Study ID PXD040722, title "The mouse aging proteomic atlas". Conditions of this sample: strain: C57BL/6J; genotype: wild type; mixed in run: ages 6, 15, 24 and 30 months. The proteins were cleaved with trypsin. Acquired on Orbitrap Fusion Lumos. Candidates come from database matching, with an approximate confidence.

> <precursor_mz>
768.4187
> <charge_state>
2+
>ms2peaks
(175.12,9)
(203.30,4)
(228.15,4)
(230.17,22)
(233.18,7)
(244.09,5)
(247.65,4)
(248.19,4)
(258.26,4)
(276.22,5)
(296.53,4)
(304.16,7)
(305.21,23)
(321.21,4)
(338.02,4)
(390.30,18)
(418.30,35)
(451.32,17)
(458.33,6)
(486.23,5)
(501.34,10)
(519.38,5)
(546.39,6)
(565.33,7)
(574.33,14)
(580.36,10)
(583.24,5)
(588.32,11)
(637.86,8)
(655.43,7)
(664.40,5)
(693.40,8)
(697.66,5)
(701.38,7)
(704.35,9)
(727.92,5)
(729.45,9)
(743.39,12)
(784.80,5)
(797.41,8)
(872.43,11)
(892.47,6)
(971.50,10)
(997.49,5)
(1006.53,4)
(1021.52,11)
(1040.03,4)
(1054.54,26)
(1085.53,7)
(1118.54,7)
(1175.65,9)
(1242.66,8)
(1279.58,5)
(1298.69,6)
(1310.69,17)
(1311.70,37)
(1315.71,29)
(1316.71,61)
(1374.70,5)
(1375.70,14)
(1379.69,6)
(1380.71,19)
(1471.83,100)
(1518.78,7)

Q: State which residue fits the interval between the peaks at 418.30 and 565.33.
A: The difference is 147.03, which corresponds to methionine (M) with oxidation, residue mass 147.04.

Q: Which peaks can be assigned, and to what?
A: [(305.21, "cleaved tag"), (390.30, "a1"), (418.30, "b1"), (451.32, "y1"), (501.34, "b2-64"), (565.33, "b2"), (580.36, "y2"), (664.40, "b3"), (729.45, "b4-64"), (743.39, "y3"), (872.43, "y4"), (892.47, "b5-64"), (971.50, "y5"), (1021.52, "b6-64"), (1054.54, "y6-64"), (1085.53, "b6"), (1118.54, "y6")]

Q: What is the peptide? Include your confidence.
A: [TMTpro]-LM[Oxidation]VEM[Dioxidation]EK[TMTpro]
Posterior probability: 0.90

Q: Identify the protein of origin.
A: Creatine kinase M-type (Ckm, P07310), residues 359 to 365.

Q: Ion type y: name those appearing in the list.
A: y1, y2, y3, y4, y5 and y6.

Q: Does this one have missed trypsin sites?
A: Zero.